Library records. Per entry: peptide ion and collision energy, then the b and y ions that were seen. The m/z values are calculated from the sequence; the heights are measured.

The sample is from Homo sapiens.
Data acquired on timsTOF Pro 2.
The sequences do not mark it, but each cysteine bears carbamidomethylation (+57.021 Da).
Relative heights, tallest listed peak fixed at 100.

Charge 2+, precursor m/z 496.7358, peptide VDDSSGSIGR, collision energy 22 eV
215.103, 18.87 b2+
232.140, 11.93 y2+
330.130, 11.93 b3+
345.224, 15.60 y3+
417.162, 22.02 b4+
489.278, 27.27 y5+
504.194, 24.38 b5+
561.215, 16.13 b6+
576.310, 48.36 y6+
648.247, 13.50 b7+
663.342, 65.28 y7+
761.331, 18.74 b8+
778.369, 85.06 y8+
818.353, 13.50 b9+
893.396, 100.00 y9+

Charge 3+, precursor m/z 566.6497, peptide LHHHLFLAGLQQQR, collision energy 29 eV
251.150, 52.10 b2+
263.138, 100.00 b4++
365.204, 78.86 y6++
393.214, 88.28 b6++
400.722, 70.90 y7++
431.236, 63.87 y3+
449.756, 34.74 b7++
485.275, 82.18 b8++
513.785, 19.25 b9++
525.268, 54.44 b4+
559.295, 64.31 y4+
638.352, 57.76 b5+
672.379, 36.62 y5+
724.399, 12.67 y12++
729.400, 50.68 y6+
785.421, 33.33 b6+
800.437, 37.55 y7+
898.505, 39.43 b7+
913.521, 22.07 y8+
969.542, 21.13 b8+
1026.563, 32.40 b9+
1060.590, 26.29 y9+
1139.647, 16.43 b10+
1310.733, 37.08 y11+

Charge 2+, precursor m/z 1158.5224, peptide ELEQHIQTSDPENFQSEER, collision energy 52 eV
433.204, 62.94 y3+
500.235, 23.71 b4+
637.294, 73.34 b5+
750.378, 100.00 b6+
878.437, 32.59 b7+
979.484, 65.19 b8+
1038.449, 67.43 y8+
1066.516, 64.45 b9+
1135.501, 57.76 y9+
1181.543, 60.01 b10+

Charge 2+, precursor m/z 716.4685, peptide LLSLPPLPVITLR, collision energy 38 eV
314.207, 27.32 b3+
427.292, 13.98 b4+
502.335, 17.08 y4+
524.344, 27.32 b5+
601.403, 16.77 y5+
621.397, 28.27 b6+
698.456, 77.64 y6+
734.481, 27.03 b7+
811.540, 18.32 y7+
831.534, 6.52 b8+
908.593, 56.84 y8+
1005.646, 100.00 y9+
1118.730, 13.05 y10+
1205.762, 17.70 y11+

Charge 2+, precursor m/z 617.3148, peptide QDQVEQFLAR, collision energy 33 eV
244.093, 32.47 b2+
246.156, 24.26 y2+
359.240, 14.73 y3+
372.151, 25.00 b3+
471.220, 22.57 b4+
506.309, 26.29 y4+
634.367, 27.05 y5+
728.321, 8.95 b6+
763.410, 100.00 y6+
862.478, 47.39 y7+
990.537, 23.88 y8+
1105.564, 21.46 y9+

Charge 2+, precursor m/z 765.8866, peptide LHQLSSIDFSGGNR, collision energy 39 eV
251.150, 63.28 b2+
379.209, 39.28 b3+
492.293, 51.03 b4+
637.305, 100.00 y6+
666.357, 50.00 b6+
752.332, 47.95 y7+
865.416, 70.41 y8+
894.468, 39.79 b8+
952.448, 34.18 y9+
1039.480, 51.03 y10+
1152.564, 47.46 y11+
1280.623, 16.83 y12+

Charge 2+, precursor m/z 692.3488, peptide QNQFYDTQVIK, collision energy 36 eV
243.109, 62.06 b2+
260.197, 23.03 y2+
359.265, 26.03 y3+
371.167, 55.03 b3+
487.324, 25.46 y4+
518.236, 24.39 b4+
588.372, 38.48 y5+
703.398, 100.00 y6+
796.326, 40.65 b6+
866.462, 65.87 y7+
897.374, 7.04 b7+
1013.530, 37.40 y8+
1025.432, 17.61 b8+
1124.501, 2.71 b9+
1141.589, 29.54 y9+
1237.585, 9.75 b10+
1255.632, 22.77 y10+

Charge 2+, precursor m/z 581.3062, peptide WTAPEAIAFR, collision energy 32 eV
322.187, 40.11 y2+
393.224, 32.93 y3+
577.346, 100.00 y5+
706.388, 46.70 y6+
803.441, 44.92 y7+
874.478, 69.48 y8+
975.526, 19.17 y9+

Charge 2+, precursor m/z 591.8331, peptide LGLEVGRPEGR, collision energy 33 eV
458.236, 75.39 y4+
512.308, 70.90 b5+
671.358, 14.18 y6+
725.430, 82.81 b7+
770.427, 92.53 y7+
899.469, 100.00 y8+
951.526, 64.94 b9+